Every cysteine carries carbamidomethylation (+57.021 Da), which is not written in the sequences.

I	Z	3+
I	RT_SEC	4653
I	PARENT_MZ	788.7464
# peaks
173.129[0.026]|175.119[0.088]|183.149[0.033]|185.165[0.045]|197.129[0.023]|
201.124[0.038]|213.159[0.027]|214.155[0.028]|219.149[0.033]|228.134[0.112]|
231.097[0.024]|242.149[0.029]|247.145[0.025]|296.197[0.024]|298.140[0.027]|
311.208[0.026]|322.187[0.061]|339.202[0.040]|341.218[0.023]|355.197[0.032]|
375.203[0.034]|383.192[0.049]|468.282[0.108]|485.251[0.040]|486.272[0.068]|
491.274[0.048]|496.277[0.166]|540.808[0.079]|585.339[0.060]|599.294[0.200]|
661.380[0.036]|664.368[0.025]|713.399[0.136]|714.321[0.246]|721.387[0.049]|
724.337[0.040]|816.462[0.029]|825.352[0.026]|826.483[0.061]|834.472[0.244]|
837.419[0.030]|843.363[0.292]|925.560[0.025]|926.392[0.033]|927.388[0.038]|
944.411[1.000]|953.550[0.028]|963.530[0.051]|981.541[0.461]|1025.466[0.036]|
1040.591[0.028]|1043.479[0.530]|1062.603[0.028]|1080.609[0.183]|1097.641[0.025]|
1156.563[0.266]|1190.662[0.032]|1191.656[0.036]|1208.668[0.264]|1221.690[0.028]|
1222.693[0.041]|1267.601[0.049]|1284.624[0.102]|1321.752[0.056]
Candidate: LN[+0.9840]GPIPAGLFVQLVTEDNYFR (prob. 0.60)
Precursor neutral mass: 2363.217 Da
Labelled peaks: 175.119 -> y1+, 322.187 -> y2+, 485.251 -> y3+, 599.294 -> y4+, 714.321 -> y5+, 843.363 -> y6+, 944.411 -> y7+, 1043.479 -> y8+, 1156.563 -> y9+, 1284.624 -> y10+, 383.192 -> b4+, 496.277 -> b5+, 664.368 -> b7+, 721.387 -> b8+, 834.472 -> b9+, 981.541 -> b10+, 1080.609 -> b11+, 1208.668 -> b12+, 1321.752 -> b13+, 825.352 -> y6-H2O+, 926.392 -> y7-H2O+, 927.388 -> y7-NH3+, 1025.466 -> y8-H2O+, 1267.601 -> y10-NH3+, 816.462 -> b9-H2O+, 963.530 -> b10-H2O+, 1062.603 -> b11-H2O+, 1190.662 -> b12-H2O+, 201.124 -> a2+, 355.197 -> a4+, 468.282 -> a5+, 953.550 -> a10+, 185.165 -> LV-CO internal, 213.159 -> LV internal, 214.155 -> QL-CO internal, 219.149 -> FV-CO internal, 228.134 -> VQ internal, 231.097 -> TE internal, 242.149 -> QL internal, 247.145 -> FV internal, 339.202 -> IPAG internal, 341.218 -> VQL internal, 375.203 -> FVQ internal, 486.272 -> PAGLF internal, 585.339 -> PAGLFV internal, 1191.656 -> b12-H2O+ iso1

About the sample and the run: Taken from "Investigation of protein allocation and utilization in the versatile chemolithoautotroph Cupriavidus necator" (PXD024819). Species of origin: Cupriavidus necator H16. Experimental condition: strain: H16 (DSM 428); genome: GCA_000009285.2; material: whole cells; setting: chemostat steady state; medium: minimal medium, ammonium limitation (fructose carbon source); dilution rate: 0.20 per hour. Enzymatic digestion was performed using trypsin. The mass spectrometer used was Q Exactive HF, with HCD as the fragmentation method.